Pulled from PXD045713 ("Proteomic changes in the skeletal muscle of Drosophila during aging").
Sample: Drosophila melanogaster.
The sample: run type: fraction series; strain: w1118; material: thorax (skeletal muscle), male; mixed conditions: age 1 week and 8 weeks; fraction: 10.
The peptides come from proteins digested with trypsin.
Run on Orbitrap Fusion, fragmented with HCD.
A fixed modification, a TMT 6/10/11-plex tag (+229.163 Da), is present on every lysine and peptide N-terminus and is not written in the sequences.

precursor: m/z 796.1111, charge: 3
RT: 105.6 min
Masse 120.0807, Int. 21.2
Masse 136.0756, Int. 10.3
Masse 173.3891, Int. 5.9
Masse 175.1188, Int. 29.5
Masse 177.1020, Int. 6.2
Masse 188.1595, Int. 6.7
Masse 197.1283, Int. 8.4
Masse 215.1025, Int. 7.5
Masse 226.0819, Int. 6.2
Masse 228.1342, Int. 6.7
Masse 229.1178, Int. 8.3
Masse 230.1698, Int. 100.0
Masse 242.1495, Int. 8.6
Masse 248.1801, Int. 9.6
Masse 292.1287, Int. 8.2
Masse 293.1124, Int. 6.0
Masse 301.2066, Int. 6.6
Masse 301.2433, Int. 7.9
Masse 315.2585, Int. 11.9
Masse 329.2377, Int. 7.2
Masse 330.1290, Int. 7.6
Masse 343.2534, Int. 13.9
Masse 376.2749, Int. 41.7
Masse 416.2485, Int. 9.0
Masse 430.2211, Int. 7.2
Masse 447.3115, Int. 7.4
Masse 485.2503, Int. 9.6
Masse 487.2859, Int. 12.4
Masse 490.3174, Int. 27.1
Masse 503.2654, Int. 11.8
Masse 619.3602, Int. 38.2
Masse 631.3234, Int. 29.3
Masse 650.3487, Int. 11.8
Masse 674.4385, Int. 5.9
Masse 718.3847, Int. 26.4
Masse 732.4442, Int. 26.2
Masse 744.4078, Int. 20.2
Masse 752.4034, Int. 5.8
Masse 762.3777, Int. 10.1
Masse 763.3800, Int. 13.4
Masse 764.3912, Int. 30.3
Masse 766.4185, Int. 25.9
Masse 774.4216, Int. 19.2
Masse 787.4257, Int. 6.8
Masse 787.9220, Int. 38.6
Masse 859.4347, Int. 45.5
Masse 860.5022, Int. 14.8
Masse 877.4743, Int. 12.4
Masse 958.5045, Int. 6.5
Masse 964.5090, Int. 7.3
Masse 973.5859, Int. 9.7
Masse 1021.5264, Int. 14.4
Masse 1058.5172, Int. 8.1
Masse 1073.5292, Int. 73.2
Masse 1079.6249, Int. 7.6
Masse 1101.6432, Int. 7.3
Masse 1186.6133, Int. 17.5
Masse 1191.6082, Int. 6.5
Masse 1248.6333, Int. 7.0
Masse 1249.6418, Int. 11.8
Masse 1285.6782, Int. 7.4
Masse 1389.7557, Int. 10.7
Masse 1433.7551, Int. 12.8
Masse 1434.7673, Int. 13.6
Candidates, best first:
#1 SGEQLDVDLVQLQIENK: 99%
PTMs: only the fixed ones
Molecular formula: C98[13C]8H178N24[15N]2O35
Error: -1.8 ppm
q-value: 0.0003
Source protein: Probable arginine--tRNA ligase, cytoplasmic (ArgRS, Q9VXN4)
Position in protein: 30-46
Neutral mass: 2385.311 Da
Fragment ions: 230.17 [whole tag], 1073.53 [b8], 859.43 [b6], 376.27 [y1], 619.36 [y3], 631.32 [b4], 490.32 [y2], 732.44 [y4], 744.41 [b5], 1186.61 [b9], 860.50 [y5], 503.27 [b3], 973.59 [y6], 485.25 [b3-H2O], 330.13 [int(DVD)], 1285.68 [b10], 1101.64 [y7], 958.50 [b7]